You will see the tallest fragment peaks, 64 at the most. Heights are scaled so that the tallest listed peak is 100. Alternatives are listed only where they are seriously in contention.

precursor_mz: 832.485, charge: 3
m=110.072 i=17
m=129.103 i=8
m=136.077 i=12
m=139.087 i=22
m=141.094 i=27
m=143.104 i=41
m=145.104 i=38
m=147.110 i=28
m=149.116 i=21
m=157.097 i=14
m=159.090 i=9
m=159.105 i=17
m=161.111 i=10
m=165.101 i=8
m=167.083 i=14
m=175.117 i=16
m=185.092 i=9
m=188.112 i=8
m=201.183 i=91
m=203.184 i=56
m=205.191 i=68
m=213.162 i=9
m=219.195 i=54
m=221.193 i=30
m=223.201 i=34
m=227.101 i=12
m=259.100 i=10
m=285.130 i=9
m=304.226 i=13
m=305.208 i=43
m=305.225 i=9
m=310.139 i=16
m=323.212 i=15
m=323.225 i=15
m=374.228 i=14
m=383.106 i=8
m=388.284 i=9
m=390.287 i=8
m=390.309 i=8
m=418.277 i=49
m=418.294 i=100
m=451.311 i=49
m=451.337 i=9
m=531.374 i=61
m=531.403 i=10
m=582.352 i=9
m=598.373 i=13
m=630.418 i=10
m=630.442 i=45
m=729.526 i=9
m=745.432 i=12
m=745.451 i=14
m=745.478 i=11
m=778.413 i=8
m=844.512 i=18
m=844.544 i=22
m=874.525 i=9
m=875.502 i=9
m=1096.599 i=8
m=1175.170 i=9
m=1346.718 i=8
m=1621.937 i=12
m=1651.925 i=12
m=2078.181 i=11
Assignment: (+304.21)-LLVVDK(+304.21)ETDEFFK(+304.21) (prob. 99%)
Explained intensity: 30% | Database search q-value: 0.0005 | Neutral mass: 2494.433 Da
Fragment assignments: 451.311 = y1, 598.373 = y2, 745.451 = y3, 1651.925 = y8, 2078.181 = y12, 418.294 = b1, 531.374 = b2, 630.442 = b3, 729.526 = b4, 844.544 = b5, 1621.937 = b9, 630.418 = b6-NH3^2, 390.309 = a1, 305.208 = whole tag

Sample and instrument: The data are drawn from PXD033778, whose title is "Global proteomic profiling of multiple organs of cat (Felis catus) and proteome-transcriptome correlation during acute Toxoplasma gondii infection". Species: Felis catus. Conditions of this sample: time: 7 days post-infection. Peptides were produced with trypsin as the protease. Acquired on TripleTOF 5600.